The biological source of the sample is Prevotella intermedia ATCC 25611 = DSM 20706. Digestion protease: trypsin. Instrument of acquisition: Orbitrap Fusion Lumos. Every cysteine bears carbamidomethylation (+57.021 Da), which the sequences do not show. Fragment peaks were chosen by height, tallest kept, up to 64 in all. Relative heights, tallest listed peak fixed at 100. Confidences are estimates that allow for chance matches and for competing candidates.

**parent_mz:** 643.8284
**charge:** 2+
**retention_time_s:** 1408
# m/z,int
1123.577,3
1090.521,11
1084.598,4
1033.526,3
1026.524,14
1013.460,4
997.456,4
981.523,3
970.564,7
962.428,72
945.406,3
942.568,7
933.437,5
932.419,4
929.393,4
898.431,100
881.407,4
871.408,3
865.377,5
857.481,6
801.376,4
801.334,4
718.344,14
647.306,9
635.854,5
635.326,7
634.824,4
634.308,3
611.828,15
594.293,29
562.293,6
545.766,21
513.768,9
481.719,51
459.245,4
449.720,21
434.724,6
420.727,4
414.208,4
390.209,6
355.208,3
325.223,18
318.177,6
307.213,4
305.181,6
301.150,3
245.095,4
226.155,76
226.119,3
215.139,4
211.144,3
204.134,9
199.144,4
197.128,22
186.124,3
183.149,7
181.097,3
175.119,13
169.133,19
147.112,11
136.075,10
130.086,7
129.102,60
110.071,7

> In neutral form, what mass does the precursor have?
The neutral mass is 1285.642 Da, from (m/z − 1.00728) × 2.

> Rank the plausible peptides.
- VPKPM(ox)AGMHFR (0.99)

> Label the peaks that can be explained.
y8-CH4SO: 898.431
y8: 962.428
y8++: 481.719
y10++: 594.293
b2: 197.128
y9++: 545.766
y8-CH4SO++: 449.720
a2: 169.133
b3: 325.223
precursor-CH4SO++: 611.828
y6: 718.344
y9-CH4SO: 1026.524
y1: 175.119
y9: 1090.521
y9-CH4SO++: 513.768
y5: 647.306
immonium H: 110.071
y10-CH4SO++: 562.293
y7: 865.377
precursor-H2O++: 634.824
y7-CH4SO: 801.376
b3-H2O: 307.213
y3: 459.245
y8-NH3: 945.406
y10-CH4SO: 1123.577

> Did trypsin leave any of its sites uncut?
Zero missed sites.